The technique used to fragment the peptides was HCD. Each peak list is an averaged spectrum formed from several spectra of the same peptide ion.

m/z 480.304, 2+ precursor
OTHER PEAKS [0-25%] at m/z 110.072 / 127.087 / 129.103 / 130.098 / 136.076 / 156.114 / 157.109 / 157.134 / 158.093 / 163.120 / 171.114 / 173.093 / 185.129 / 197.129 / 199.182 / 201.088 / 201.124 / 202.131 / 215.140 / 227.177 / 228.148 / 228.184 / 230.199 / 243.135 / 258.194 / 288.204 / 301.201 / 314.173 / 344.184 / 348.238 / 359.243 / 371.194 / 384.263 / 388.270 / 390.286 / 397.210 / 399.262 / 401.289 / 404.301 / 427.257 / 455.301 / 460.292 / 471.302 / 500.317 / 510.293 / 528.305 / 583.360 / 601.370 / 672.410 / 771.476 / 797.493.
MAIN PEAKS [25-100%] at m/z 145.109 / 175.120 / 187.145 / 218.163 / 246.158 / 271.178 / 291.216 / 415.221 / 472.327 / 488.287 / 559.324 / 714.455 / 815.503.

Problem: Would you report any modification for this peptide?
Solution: Yes, namely an iTRAQ 4-plex tag on the N-terminus.

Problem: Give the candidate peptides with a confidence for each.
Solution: [iTRAQ4plex]-TLEAIIR (almost certain)

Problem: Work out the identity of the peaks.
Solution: 175.120 y1+, 559.324 b4+, 472.327 y4+, 145.109 cleaved tag, 218.163 a1+, 714.455 y6+, 271.178 y2-NH3+, 246.158 b1+, 488.287 b3+, 215.140 int LE-CO, 314.173 int LEA, 601.370 y5+, 158.093 y1-NH3+, 672.410 b5+, 288.204 y2+, 243.135 int LE, 359.243 b2+, 201.088 int EA, 199.182 int II-CO, 384.263 y3-NH3+, 401.289 y3+, 471.302 p-H2O++, 227.177 int II, 427.257 int LEAI, 185.129 int AI, 460.292 a3+, 455.301 y4-NH3+, 583.360 y5-H2O+, 157.109 y1-H2O+, 157.134 int AI-CO, 173.093 int EA-CO

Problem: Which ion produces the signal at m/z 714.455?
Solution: m/z 714.455 is y6+: the last 6 residues (LEAIIR), charge 1+.